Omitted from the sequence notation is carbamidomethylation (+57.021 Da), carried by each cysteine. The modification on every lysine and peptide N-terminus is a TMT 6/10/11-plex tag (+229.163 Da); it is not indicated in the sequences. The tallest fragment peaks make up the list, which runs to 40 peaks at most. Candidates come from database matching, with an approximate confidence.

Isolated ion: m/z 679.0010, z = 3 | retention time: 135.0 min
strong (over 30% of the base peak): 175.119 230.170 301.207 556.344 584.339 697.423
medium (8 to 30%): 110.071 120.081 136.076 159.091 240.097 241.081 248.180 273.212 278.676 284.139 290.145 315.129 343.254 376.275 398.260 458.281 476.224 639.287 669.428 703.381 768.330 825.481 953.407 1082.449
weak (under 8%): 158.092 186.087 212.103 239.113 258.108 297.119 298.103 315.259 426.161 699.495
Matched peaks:
ion	m/z
b3+	584.34
cleaved tag	230.17
b1+	301.21
y1+	175.12
a3+	556.34
b4+	697.42
y7+	953.41
y4+	639.29
b2+	398.26
a4+	669.43
Y immonium	136.08
W immonium	159.09
a1+	273.21
y3+	476.22
internal-QE-H2O	240.10
y8+	1082.45
internal-QEG	315.13
b5+	825.48
y2+	290.15
y5+	768.33
internal-PW	284.14
internal-QEG-H2O	297.12
internal-GQ	186.09
y1-NH3+	158.09
internal-QE	258.11
ID: APWIQQEGQEYWDR [secure]
Modifications: only the fixed ones; Elemental formula: C90[13C]4H132N23[15N]O27; Theoretical neutral mass: 2033.9798 Da; Intensity explained: 77%; Bonds covered: 12 of 13; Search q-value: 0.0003; Observed mass: 2033.981 Da

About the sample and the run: The origin of the sample is Sus scrofa domesticus. Enzyme: trypsin. How were the spectra acquired? On Orbitrap Fusion Lumos, using HCD.